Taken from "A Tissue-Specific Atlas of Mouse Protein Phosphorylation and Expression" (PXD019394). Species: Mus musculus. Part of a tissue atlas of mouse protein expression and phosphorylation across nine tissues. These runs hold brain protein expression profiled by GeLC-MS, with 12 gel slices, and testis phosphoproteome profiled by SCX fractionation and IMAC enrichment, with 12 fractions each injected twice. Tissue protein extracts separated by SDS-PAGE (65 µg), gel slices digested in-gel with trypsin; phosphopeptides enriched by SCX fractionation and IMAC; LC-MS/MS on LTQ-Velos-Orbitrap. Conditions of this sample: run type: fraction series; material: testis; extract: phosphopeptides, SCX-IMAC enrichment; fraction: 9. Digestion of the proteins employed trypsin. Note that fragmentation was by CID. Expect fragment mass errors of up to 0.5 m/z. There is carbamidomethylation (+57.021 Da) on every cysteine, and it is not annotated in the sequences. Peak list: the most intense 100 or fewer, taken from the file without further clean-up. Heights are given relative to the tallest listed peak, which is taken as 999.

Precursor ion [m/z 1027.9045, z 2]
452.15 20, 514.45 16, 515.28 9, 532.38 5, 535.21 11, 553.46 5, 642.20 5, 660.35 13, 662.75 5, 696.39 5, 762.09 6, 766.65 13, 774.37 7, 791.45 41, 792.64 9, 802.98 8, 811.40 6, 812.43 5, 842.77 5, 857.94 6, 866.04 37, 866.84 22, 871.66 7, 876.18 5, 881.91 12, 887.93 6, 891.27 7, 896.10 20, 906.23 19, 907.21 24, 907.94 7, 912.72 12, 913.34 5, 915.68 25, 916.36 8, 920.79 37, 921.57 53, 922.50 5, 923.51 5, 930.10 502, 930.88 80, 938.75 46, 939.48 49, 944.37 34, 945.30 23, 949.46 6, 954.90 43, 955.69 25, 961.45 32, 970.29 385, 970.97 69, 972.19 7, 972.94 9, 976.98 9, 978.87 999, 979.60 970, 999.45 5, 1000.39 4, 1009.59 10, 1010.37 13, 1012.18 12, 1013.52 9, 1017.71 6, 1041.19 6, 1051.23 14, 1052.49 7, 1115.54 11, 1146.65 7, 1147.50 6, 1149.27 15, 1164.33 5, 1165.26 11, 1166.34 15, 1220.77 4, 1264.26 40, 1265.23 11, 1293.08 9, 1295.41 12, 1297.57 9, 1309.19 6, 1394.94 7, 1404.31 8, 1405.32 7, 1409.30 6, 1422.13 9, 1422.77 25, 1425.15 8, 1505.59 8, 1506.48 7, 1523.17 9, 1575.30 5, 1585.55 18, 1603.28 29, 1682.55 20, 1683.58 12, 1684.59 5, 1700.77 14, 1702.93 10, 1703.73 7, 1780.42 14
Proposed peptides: {"S(ph)GKVT(ph)EEEEDMKQEQK": 0.99}
Mods: phosphorylation on S1 and phosphorylation on T5; Monoisotopic mass: 2053.7952 Da; Precursor mass error: -0.4 ppm; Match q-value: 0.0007; From protein: HIRA-interacting protein 3 (Hirip3, Q8BLH7); Species: Mus musculus; Precursor neutral mass: 2053.794 Da
Peaks accounted for:
b(4)	452.15
b(5)-H3PO4	535.21
y(6)	791.45
y(6) M+1	792.64
y(15)^2+	944.37
b(15)^2+	954.90
precursor-H3PO4^2+	978.87
b(10)	1264.26
b(10) M+1	1265.23
y(11)	1422.77